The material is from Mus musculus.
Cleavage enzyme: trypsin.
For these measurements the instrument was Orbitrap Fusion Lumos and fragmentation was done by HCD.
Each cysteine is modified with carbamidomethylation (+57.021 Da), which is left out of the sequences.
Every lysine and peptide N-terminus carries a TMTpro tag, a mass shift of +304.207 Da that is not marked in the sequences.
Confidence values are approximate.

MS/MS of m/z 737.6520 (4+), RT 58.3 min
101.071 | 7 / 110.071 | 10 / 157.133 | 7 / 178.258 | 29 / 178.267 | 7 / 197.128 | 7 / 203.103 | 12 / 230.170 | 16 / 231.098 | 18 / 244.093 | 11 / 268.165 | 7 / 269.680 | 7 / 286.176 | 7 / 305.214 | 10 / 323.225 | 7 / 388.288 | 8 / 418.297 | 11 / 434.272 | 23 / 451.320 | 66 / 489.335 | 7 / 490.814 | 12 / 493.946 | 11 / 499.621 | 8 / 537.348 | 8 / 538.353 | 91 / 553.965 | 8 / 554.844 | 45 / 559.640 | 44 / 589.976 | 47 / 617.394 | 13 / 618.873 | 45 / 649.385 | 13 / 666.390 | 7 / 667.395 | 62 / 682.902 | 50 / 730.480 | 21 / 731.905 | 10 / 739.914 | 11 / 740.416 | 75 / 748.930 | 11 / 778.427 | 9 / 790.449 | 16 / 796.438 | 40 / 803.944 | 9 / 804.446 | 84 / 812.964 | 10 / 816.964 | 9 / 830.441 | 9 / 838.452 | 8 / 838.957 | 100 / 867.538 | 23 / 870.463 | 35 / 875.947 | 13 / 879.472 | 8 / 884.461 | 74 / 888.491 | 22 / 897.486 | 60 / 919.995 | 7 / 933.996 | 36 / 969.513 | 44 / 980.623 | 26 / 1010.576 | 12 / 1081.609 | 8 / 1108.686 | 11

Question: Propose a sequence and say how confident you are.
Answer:
1. LAQIHIQQQDQCVAITEESK (confidence 99%)

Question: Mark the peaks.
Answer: 101.071: immonium Q, 110.071: immonium H, 203.103: int. TE-CO, 231.098: int. TE, 244.093: int. QD, 268.165: int. AIT-H2O, 269.680: y_2^2, 286.176: int. AIT, 305.214: cleaved tag, 418.297: b_1, 434.272: b_5^2, 451.320: y_1, 489.335: b_2, 490.814: b_6^2, 538.353: y_2, 554.844: b_7^2, 617.394: b_3, 618.873: b_8^2, 649.385: y_3-H2O, 667.395: y_3, 682.902: b_9^2, 730.480: b_4, 731.905: b_10-NH3^2, 740.416: b_10^2, 778.427: y_4-H2O, 796.438: y_4, 804.446: b_11^2, 867.538: b_5, 875.947: b_12-NH3^2, 879.472: y_5-H2O, 884.461: b_12^2, 897.486: y_5, 933.996: b_13^2, 969.513: b_14^2, 980.623: b_6, 1010.576: y_6, 1081.609: y_7, 1108.686: b_7

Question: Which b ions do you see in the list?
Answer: b1, b2, b3, b4, b5, b6, b7, b8, b9, b10, b11, b12, b13 and b14.

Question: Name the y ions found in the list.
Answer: y1, y2, y3, y4, y5, y6 and y7.

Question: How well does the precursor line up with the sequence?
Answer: That is an error of +2.0 ppm, since the calculated m/z is 737.6505.